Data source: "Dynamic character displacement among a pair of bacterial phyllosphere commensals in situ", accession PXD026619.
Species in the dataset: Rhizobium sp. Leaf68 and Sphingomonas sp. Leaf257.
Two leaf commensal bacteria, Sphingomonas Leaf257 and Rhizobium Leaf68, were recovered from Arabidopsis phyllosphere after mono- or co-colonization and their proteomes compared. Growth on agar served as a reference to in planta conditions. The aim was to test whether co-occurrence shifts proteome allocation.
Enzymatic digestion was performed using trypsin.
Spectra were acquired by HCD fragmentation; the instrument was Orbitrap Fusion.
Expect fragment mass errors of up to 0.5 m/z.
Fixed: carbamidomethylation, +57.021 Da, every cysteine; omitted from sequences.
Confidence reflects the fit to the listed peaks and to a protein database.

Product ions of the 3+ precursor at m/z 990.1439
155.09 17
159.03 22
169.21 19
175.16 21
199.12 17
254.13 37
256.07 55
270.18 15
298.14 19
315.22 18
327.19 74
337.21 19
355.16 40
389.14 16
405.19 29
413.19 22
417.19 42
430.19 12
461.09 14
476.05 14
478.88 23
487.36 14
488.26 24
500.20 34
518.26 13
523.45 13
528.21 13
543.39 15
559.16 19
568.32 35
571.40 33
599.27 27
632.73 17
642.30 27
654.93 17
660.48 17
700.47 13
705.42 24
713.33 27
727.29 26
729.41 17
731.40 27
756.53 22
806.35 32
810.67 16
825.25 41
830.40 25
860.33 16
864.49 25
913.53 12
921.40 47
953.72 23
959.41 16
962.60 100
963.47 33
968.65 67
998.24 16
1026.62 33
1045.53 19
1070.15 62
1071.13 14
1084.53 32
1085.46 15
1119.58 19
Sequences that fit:
1. TPGVYAAAVSGAPVTDWQLYDTHYTER [high]
Mods: none
Formula: C134H194N34O43
Mass error: +2.0 ppm
Bonds covered: 19 of 26
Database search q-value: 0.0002
Precursor neutral mass: 2967.410 Da
Order not fixed by the main ion series: T1-P2, P13-V14, T15-D16, W17-Q18, T25-E26
Fragment annotation: 962.60 [y15++] | 327.19 [a4] | 1070.15 [y18++] | 256.07 [b3] | 921.40 [y7] | 355.16 [b4] | 568.32 [y4] | 500.20 [b5-H2O] | 1026.62 [y17++] | 1084.53 [y8] | 806.35 [y6] | 405.19 [y3] | 599.27 [y9++] | 642.30 [b7-H2O or y15+++] | 713.33 [b8-H2O] | 731.40 [b8] | 830.40 [b9] | 864.49 [y13++] | 705.42 [y5] | 756.53 [y11++] | 159.03 [imm W] | 175.16 [y1] | 1119.58 [y19++] | 337.21 [b4-H2O] | 1045.53 [b12] | 199.12 [b2] | 729.41 [b16++] | 998.24 [y16++] | 1085.46 [y8 M+1] | 518.26 [b5]